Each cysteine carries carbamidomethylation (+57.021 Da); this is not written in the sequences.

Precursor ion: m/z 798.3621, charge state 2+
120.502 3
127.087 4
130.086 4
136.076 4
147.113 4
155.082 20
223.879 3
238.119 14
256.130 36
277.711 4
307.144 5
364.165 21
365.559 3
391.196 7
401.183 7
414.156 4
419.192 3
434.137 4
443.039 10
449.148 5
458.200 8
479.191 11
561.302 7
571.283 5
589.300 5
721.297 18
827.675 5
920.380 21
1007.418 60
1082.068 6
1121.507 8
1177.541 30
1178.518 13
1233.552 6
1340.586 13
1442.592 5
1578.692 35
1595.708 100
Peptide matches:
1. PGTYGLSAQNQDGCK, confident, 99%
PTMs: only the fixed ones
Mass error: +3.2 ppm
Matched intensity: 79%
Bond coverage: 10 of 14
From protein: Terribly reduced optic lobes, isoform BD (trol, A0ACD4DAU3)
Residues: 2386-2400
Organism: Drosophila melanogaster
Neutral mass: 1594.710 Da
Residues whose order the peaks leave open: P1-G2, G5-L6, A8-Q9, N10-Q11
Fragment annotation: [(127.087, "a2"), (130.086, "y1-NH3"), (136.076, "imm(Y)"), (147.113, "y1"), (155.082, "b2"), (238.119, "b3-H2O"), (256.130, "b3"), (307.144, "y2"), (364.165, "y3"), (391.196, "a4"), (401.183, "b4-H2O"), (419.192, "b4"), (458.200, "b5-H2O"), (479.191, "y4"), (561.302, "a6"), (571.283, "b6-H2O"), (589.300, "b6"), (721.297, "y6"), (920.380, "y8"), (1007.418, "y9"), (1177.541, "y11"), (1340.586, "y12"), (1595.708, "parent")]

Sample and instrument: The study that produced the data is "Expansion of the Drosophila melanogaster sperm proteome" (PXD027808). Source species: Drosophila melanogaster. Sample details: strain: w1118; material: sperm from seminal vesicles; time: 7 days old; medium: cornmeal medium. The peptides come from proteins digested with trypsin. Data acquired on Q Exactive.